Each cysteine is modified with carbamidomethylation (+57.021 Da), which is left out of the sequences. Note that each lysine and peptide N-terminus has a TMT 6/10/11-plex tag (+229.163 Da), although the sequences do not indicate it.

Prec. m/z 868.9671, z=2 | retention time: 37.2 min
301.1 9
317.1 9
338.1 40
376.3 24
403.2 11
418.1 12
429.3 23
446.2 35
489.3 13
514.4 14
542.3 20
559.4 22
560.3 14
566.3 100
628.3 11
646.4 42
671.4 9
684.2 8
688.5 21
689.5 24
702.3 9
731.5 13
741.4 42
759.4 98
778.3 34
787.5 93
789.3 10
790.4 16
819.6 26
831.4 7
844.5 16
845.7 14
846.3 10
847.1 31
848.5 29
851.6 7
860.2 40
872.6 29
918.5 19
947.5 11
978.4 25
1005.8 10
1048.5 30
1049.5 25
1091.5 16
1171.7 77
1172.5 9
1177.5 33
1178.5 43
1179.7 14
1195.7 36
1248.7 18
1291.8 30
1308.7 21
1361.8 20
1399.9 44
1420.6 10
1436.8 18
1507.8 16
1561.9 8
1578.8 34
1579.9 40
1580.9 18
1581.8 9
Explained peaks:
338.1 → y2
566.3 → y4
978.4 → y8
1091.5 → y9
1178.5 → y10
1291.8 → y11
1420.6 → y12
317.1 → b1
446.2 → b2
559.4 → b3
646.4 → b4
759.4 → b5
872.6 → b6
1171.7 → b9
542.3 → b3-NH3
628.3 → b4-H2O
741.4 → b5-H2O
418.1 → a2
731.5 → a5
844.5 → a6
860.2 → p-H2O++
1179.7 → y10 M+1
Peptide matches:
1. SEISLLPSDIDRY (99%)
Modified residues: only the fixed ones
Theoretical neutral mass: 1735.9195 Da
Error: +0.1 ppm
Bond coverage: 8 of 12
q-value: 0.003
Protein's organism: Homo sapiens
Precursor neutral mass: 1735.920 Da
Specificity: one end was not made by the enzyme
Order not shown by the fragments: P7-D9, I10-D11, R12-Y13

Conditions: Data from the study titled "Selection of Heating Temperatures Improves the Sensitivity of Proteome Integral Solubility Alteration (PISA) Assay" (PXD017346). Source organism: Homo sapiens. Sample details: material: cell line lysate. Protease: trypsin. The peptide ions were fragmented by CID; the mass spectrometer was Orbitrap Fusion. Low-resolution MS/MS; allow 0.5 m/z on fragment masses.